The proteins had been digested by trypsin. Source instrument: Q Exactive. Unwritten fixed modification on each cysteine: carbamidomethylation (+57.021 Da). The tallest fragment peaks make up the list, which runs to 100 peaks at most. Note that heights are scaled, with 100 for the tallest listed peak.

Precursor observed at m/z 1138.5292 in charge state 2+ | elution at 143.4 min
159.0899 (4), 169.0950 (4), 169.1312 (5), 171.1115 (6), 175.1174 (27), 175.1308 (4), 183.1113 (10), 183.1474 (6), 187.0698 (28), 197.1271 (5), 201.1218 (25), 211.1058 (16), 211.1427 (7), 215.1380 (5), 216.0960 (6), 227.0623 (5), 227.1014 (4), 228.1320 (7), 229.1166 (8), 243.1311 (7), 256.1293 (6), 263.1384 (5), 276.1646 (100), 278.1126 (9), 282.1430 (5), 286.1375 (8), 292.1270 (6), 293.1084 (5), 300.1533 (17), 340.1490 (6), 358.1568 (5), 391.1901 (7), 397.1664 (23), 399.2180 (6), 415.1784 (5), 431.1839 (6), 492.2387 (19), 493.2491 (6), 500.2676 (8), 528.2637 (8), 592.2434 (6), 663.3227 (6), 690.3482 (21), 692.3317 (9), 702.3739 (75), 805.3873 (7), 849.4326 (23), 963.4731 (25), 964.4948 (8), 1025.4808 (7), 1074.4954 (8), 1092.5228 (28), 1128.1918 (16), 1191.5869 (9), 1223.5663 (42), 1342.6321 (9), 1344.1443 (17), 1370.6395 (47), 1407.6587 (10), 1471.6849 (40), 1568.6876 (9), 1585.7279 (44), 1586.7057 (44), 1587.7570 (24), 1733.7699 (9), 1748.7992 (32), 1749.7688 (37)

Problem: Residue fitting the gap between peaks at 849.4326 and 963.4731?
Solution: For a gap of 114.0405, the match is asparagine (N), with residue mass 114.0429.

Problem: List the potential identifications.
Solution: EVEGLYNTFMENFPITDTR
Assignment confidence: 0.99

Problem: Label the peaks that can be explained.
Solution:
175.1174: y1
276.1646: y2
391.1901: y3
492.2387: y4
702.3739: y6
849.4326: y7
963.4731: y8
1092.5228: y9
1223.5663: y10
1370.6395: y11
1471.6849: y12
1585.7279: y13
1748.7992: y14
229.1166: b2
358.1568: b3
415.1784: b4
528.2637: b5
1568.6876: y13-17
211.1058: b2-18
340.1490: b3-18
397.1664: b4-18
201.1218: a2
500.2676: a5
171.1115: int(GL)
183.1474: int(PI-28)
187.0698: int(EG)
197.1271: int(IT-18)
211.1427: int(PI)
215.1380: int(IT)
216.0960: int(NT)
278.1126: int(YN)
282.1430: int(EGL-18)
286.1375: int(VEG)
300.1533: int(EGL)
399.2180: int(VEGL)